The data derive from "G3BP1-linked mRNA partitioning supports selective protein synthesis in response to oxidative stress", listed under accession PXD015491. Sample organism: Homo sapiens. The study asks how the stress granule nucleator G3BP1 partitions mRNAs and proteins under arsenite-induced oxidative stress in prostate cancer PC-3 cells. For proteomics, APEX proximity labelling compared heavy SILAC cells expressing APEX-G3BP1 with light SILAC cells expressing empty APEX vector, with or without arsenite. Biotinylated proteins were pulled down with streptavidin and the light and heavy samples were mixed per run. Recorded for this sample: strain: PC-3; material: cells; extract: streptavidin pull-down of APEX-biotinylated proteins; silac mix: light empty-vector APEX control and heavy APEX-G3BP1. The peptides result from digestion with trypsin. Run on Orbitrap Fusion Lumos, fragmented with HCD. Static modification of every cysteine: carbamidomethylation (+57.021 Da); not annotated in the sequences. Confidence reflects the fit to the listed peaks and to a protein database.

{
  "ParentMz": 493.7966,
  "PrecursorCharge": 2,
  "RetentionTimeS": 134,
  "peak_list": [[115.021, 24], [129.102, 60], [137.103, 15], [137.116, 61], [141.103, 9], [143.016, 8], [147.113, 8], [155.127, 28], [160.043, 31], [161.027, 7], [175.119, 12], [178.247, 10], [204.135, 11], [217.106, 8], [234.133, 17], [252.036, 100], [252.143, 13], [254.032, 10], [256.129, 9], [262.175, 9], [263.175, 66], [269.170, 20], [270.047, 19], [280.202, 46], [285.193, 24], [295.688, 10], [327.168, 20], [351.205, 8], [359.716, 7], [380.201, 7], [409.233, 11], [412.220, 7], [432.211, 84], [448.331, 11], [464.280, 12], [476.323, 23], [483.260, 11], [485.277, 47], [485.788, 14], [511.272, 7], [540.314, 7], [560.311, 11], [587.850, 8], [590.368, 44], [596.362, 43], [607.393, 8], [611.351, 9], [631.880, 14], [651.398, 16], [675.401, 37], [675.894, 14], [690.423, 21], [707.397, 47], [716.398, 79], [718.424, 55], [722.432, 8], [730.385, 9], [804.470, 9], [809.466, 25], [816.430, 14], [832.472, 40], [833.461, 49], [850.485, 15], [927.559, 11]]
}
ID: LR(+10.01)PVNQNK(+8.01)
Confidence: 99%
Mods: a heavy SILAC label on R2 and a heavy SILAC label on K8 | Elemental formula: C29[13C]12H73N9[15N]6O12 | Calculated mass: 985.5788 Da | Precursor mass error: -0.1 ppm | Explained intensity: 37% | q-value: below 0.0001 | Protein: RNA-binding protein FXR1 (FXR1, P51114) | Protein positions: 112-119
Labelled peaks: 155.13 -> y1 | 269.17 -> y2 | 511.27 -> y4 | 707.40 -> y6 | 280.20 -> b2 | 476.32 -> b4 | 590.37 -> b5 | 295.69 -> b5(2+) | 718.42 -> b6 | 359.72 -> b6(2+) | 832.47 -> b7 | 137.12 -> y1-H2O | 252.14 -> y2-NH3 | 380.20 -> y3-NH3 | 263.18 -> b2-NH3 | 351.21 -> b6-NH3(2+) | 448.33 -> a4 | 804.47 -> a7 | 485.28 -> prec-NH3(2+)